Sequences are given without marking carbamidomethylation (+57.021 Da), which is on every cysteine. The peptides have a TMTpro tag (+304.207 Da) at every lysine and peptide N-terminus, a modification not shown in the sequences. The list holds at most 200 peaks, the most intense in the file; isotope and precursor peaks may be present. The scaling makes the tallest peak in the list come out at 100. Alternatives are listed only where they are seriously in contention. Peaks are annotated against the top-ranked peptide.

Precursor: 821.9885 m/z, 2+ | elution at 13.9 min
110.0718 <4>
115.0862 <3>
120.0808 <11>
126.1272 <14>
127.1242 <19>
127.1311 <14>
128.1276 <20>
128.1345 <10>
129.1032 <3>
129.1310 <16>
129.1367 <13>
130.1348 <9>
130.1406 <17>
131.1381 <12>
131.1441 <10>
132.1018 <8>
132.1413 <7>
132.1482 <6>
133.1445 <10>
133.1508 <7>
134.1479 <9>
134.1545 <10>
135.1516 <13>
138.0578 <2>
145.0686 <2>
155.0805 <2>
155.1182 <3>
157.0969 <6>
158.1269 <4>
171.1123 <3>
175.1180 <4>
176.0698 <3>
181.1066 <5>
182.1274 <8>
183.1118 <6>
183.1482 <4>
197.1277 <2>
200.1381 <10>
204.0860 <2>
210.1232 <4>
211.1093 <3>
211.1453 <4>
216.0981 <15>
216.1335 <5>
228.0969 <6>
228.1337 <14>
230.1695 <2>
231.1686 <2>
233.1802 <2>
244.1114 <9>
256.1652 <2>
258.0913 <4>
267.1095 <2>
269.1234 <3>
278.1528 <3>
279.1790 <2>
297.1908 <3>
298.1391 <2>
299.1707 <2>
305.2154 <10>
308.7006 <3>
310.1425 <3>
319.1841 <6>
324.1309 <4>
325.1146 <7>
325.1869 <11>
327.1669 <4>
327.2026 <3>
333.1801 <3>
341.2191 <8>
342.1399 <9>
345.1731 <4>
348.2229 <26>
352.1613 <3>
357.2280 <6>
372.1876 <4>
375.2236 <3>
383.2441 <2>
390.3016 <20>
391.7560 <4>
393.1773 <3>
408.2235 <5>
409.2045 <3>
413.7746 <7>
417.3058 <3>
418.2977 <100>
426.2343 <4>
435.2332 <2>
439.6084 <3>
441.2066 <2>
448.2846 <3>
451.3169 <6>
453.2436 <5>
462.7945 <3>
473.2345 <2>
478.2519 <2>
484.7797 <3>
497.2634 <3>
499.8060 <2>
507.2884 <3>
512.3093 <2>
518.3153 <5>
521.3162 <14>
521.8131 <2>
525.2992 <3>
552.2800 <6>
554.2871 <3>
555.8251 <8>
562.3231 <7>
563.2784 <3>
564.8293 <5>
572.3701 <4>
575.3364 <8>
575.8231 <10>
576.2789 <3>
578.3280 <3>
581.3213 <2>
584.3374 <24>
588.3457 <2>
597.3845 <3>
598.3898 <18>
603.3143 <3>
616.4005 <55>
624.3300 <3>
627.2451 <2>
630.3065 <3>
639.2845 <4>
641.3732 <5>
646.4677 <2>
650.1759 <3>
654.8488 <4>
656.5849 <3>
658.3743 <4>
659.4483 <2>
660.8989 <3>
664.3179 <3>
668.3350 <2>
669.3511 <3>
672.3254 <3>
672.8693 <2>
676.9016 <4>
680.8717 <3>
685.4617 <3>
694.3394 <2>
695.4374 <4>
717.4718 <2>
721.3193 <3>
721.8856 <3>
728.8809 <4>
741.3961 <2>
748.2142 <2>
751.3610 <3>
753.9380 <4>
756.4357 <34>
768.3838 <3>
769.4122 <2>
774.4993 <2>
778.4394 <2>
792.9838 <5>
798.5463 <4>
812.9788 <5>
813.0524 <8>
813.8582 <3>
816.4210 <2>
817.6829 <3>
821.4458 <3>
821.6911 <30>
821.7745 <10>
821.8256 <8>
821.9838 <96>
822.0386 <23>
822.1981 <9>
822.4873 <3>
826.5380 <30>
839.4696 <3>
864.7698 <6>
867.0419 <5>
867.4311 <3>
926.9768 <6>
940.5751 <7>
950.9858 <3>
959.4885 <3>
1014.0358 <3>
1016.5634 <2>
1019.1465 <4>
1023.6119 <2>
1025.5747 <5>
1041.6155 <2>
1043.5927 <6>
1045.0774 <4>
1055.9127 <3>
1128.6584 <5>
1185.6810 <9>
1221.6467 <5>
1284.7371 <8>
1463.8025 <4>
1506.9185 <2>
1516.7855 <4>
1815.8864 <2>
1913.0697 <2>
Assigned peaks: y2 +VI (231.1686) | b1 +I (418.2977) | b3 +PT (616.4005) | b5 +PL (826.5380) | b6 +N (940.5751) | b7 +T (1041.6155) | b8 +S (1128.6584) | b9 +G (1185.6810) | b10 +V (1284.7371) | y3-H2O (341.2191) | y6-H2O (584.3374) | b3-H2O (598.3898) | b4-H2O (695.4374) | b7-H2O (1023.6119) | a1 (390.3016) | a5 (798.5463) | precursor-H2O++ (812.9788) | precursor++ (821.9838) | int(PLN) (325.1869) | int(VQV) (327.2026) | int(SGVQ) (372.1876) | int(TPLN) (426.2343) | intact tag (305.2154) | tag reporter (126.1272) | tag reporter (127.1242) | tag reporter (127.1311) | tag reporter (128.1276) | tag reporter (128.1345) | tag reporter (129.1310) | tag reporter (129.1367) | tag reporter (130.1348) | tag reporter (130.1406) | tag reporter (131.1381) | tag reporter (131.1441) | tag reporter (132.1413) | tag reporter (132.1482) | tag reporter (133.1445) | tag reporter (133.1508) | tag reporter (134.1479) | tag reporter (134.1545) | tag reporter (135.1516) | precursor++ isotope (822.4873)
Putative IDs:
  IPTPLNTSGVQVI, high, 99%
Theoretical neutral mass: 1641.9626 Da
Explained intensity: 47%
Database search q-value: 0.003
Protein's organism: Homo sapiens

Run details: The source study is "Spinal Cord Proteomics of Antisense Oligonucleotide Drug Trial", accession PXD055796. Sample source (organism): Homo sapiens. Sample details: run type: fraction series; material: spinal cord tissue; extract: high-pH reversed-phase peptide fraction; fraction: 23. Protease for the digest: trypsin. Data were collected with HCD fragmentation on Orbitrap Astral.